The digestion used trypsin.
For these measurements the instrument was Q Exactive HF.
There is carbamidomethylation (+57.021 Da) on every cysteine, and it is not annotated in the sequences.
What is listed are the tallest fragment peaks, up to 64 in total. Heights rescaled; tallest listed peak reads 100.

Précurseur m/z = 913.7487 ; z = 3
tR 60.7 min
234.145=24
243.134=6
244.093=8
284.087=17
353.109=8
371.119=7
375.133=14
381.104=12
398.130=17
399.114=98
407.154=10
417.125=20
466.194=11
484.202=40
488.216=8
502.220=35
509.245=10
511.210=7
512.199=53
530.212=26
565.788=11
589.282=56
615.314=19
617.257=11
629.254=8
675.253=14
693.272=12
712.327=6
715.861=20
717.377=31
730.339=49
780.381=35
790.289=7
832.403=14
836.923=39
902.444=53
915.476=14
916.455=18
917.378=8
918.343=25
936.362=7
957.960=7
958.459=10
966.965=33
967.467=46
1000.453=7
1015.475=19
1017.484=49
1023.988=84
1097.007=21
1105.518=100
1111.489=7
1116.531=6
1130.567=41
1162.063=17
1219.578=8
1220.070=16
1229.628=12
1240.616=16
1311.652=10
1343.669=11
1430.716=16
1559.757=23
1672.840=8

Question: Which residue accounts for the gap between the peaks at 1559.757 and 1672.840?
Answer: The gap amounts to 113.083; the matching residue is leucine or isoleucine (L/I) at residue mass 113.084.

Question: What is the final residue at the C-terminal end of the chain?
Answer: Lysine, symbol K.

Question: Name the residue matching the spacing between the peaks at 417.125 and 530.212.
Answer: The gap is 113.087, which matches leucine or isoleucine (L/I), residue mass 113.084.

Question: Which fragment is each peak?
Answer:
y2 234.15
y5 589.28
y6 717.38
y7 832.40
y9 1017.48
y9²⁺ 509.25
y10 1130.57
y10²⁺ 565.79
y11 1229.63
y12 1343.67
y13 1430.72
y13²⁺ 715.86
y14 1559.76
y14²⁺ 780.38
y15 1672.84
y15²⁺ 836.92
y16²⁺ 902.44
y17²⁺ 966.97
y18²⁺ 1023.99
y19²⁺ 1105.52
y20²⁺ 1162.06
y21²⁺ 1219.58
b4 417.13
b5 530.21
b6 693.27
b8 936.36
y9-NH3 1000.45
y17-H2O²⁺ 957.96
y17-NH3²⁺ 958.46
y18-NH3²⁺ 1015.48
y19-NH3²⁺ 1097.01
b3-H2O 284.09
b4-H2O 399.11
b5-H2O 512.20
b7-NH3 790.29
b8-H2O 918.34
int. IE 243.13
int. NE 244.09
int. NEM 375.13
int. YNE 407.15
int. NEMI 488.22
y17²⁺ 13C 967.47
y21²⁺ 13C 1220.07

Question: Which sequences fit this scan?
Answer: EGN(deam)DLYNEMIESNVINADKPEESK, fairly high, 95%

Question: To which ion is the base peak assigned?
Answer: Ion: y19²⁺. m/z: 1105.518. Corresponds to the last 19 residues (YNEMIESNVINADKPEESK), charge 2+.

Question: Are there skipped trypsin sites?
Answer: None were missed.

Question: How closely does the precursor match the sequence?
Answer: Using the theoretical m/z of 913.7482, one obtains an error of +0.5 ppm.